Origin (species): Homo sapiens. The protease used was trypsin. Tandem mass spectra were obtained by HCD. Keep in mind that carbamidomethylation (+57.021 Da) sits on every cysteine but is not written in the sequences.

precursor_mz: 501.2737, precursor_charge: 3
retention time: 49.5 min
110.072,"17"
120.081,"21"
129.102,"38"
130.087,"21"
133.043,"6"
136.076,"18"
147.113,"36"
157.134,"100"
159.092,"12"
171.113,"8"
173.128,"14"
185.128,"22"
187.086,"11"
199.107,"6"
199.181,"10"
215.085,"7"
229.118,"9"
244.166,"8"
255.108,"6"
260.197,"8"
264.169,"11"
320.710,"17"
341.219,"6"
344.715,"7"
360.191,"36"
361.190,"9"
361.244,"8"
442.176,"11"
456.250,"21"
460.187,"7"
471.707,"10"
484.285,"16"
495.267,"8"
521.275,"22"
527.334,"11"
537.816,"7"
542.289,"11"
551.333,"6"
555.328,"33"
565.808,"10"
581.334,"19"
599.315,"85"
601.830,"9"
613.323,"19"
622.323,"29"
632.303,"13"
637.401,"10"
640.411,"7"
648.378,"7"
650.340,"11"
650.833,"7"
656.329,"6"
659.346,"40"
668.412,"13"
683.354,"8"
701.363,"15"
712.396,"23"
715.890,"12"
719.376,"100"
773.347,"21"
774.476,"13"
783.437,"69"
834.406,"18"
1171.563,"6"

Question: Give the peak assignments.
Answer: 157.134 (a2); 719.376 (y6); 783.437 (b7); 659.346 (y11++); 129.102 (y1-H2O); 147.113 (y1); 360.191 (y6++); 555.328 (b5); 622.323 (y5); 185.128 (b2); 521.275 (y4); 130.087 (y1-NH3); 834.406 (y7); 484.285 (internal-LDRV); 701.363 (y6-H2O); 668.412 (b6); 715.890 (y12++); 527.334 (a5); 650.340 (y11-H2O++); 601.830 (y10++); 229.118 (internal-LD); 171.113 (internal-PT-CO); 260.197 (y2); 361.244 (y3); 495.267 (precursor-H2O+++); 460.187 (internal-PTCT); 650.833 (y11-NH3++); 640.411 (a6); 133.043 (imm(C(cam))); 199.107 (internal-PT)

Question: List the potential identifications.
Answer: ALDRVLDPTCTIK
Assignment confidence: 0.99

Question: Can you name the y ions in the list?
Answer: y1, y2, y3, y4, y5, y6, y7, y10, y11 and y12.

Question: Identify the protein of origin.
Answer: U3 small nucleolar RNA-associated protein 15 homolog (UTP15, Q8TED0), residues 376 to 388.